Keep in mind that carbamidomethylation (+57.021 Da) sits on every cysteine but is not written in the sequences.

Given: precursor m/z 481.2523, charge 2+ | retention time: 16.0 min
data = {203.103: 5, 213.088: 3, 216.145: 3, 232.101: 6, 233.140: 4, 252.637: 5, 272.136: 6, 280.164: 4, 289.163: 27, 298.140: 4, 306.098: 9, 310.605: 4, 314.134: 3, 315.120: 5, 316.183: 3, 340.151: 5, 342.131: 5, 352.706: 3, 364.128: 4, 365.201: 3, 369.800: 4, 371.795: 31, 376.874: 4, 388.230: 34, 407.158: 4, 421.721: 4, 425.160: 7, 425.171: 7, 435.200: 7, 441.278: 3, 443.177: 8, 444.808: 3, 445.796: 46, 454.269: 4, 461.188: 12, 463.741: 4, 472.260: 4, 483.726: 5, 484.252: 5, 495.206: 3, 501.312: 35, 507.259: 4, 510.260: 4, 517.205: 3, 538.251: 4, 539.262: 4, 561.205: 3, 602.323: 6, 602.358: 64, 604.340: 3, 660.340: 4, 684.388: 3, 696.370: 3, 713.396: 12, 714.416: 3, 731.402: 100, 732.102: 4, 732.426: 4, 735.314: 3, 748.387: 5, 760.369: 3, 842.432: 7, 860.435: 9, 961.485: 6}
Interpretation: TEETIVGGR
Match probability: 99%
Other possibilities: none
Mods: none; Chemical formula: C39H68N12O16; Calculated monoisotopic mass: 960.4876 Da; Error: +2.5 ppm; Share of listed intensity explained: 55%; Order not fixed by the main ion series: G7-R9
Peak identities: {"203.103": "a(2)", "213.088": "b(2)-H2O", "272.136": "y(3)-NH3", "289.163": "y(3)", "342.131": "b(3)-H2O", "388.230": "y(4)", "421.721": "y(8)-H2O^2", "443.177": "b(4)-H2O", "461.188": "b(4)", "501.312": "y(5)", "602.358": "y(6)", "713.396": "y(7)-H2O", "731.402": "y(7)", "842.432": "y(8)-H2O", "860.435": "y(8)"}

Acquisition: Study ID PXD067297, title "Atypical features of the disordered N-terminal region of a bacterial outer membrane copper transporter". Organism(s): Caulobacter vibrioides NA1000. Sample details: strain: NA1000; medium: PYE. Proteins were cut into peptides with trypsin. MS instrument: timsTOF Pro.